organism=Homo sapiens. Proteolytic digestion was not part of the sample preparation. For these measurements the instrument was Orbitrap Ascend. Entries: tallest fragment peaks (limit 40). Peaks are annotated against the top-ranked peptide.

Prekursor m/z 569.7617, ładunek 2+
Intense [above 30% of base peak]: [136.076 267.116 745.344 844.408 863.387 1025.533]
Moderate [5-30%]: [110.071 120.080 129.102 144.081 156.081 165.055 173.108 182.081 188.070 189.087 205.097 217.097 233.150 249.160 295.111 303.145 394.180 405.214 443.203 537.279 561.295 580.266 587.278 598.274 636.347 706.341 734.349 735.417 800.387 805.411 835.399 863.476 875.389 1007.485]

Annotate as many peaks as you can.
303.145: y2
598.274: y5
745.344: y6
844.408: y7
295.111: b2
394.180: b3
580.266: y5-18
267.116: a2
405.214: int VFAS
443.203: int FASH
110.071: Imm-H
120.080: Imm-F
136.076: Imm-Y

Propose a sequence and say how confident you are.
#1 MYVFASHHF (prob. 0.99)

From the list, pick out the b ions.
b2 and b3.

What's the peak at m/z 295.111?
Peak at m/z 295.111, assigned b2: the first 2 residues (MY), charge 1+.